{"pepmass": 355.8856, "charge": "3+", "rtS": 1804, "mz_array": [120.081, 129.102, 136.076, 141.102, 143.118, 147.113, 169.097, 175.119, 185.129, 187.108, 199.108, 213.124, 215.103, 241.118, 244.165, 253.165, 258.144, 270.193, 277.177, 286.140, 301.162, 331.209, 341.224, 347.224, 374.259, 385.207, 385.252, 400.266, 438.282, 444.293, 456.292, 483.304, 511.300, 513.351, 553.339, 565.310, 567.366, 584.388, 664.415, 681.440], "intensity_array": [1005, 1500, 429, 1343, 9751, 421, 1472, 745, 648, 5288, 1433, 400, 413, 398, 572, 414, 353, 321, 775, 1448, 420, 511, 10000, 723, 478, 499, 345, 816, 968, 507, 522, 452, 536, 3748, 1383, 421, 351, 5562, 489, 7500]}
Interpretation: [Carbamidomethyl]-IDVPALRPK
Match probability: 0.55
Could also be: ID[Carbamidomethyl]VPALRPK 0.20
The peaks do not settle the modification site.
Peak identities, taking the likeliest candidate:
ion	m/z
y1-H2O	129.102
int. PA-CO	141.102
a1	143.118
y1	147.113
int. PA	169.097
int. AL	185.129
int. DV-CO	187.108
int. DV	215.103
y2	244.165
a2	258.144
int. LR	270.193
b2	286.140
y6²⁺	341.224
b3	385.207
y3	400.266
int. PALR	438.282
y4	513.351
y5-NH3	567.366
y5	584.388
y6-NH3	664.415
y6	681.440

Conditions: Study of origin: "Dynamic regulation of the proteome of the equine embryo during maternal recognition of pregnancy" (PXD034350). The sample originates from Equus caballus. Sample conditions: material: embryo (conceptus). Enzyme: trypsin. Measured on Q Exactive HF (HCD).